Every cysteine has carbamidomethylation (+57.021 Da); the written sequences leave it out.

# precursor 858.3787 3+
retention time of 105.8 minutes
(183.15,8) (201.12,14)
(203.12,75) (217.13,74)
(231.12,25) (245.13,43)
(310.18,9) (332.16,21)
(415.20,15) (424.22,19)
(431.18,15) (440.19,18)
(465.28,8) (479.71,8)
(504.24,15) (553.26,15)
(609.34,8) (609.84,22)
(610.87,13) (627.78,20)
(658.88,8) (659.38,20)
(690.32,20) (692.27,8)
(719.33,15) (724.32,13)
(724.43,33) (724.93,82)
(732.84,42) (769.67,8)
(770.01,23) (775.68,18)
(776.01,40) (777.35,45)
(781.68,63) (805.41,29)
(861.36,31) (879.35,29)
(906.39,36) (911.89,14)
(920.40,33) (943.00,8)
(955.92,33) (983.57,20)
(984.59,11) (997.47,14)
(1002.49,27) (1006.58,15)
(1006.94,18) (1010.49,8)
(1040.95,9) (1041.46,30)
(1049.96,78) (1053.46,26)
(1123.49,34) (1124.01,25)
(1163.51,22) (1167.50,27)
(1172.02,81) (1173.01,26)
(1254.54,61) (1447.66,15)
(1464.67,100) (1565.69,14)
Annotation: y2+ 310.18, y3+ 424.22, y4+ 553.26, y5+ 690.32, y6+ 777.35, y7+ 906.39, y8+ 1053.46, y9+ 1167.50, y10+ 1254.54, y10++ 627.78, y12+ 1464.67, y12++ 732.84, y15++ 920.40, y16++ 955.92, y18++ 1049.96, y19++ 1123.49, y20++ 1172.02, y20+++ 781.68, b2+ 231.12, y12-NH3+ 1447.66, y12-NH3++ 724.32, y15-NH3++ 911.89, y18-H2O++ 1040.95, y18-NH3++ 1041.46, y20-NH3++ 1163.51, a2+ 203.12, int. LS 201.12, int. PF-CO 217.13, int. PF 245.13, int. PFS 332.16, int. PFSTA 504.24
Sequences that fit: {"VMPFSTACNTPLSNFESHQ[Deamidated]NYK": "85%"}
Calculated mass: 2572.1363 Da | Precursor mass error: -8.5 ppm | Share of listed intensity explained: 63% | Bond coverage: 15 of 21 | Protein's organism: Homo sapiens | Observed mass: 2572.114 Da | Residues whose order the peaks leave open: V1-M2, S5-T6, C8-T10, P11-L12, Y21-K22

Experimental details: The sample was prepared from Homo sapiens. Sample details: run type: fraction series; material: cell lysate tryptic digest; method: 2D SCX-RP UHPLC-MS/MS, long gradients; fraction: SCX 100 mM salt step. Proteolysis was carried out with trypsin. Frag. method: HCD.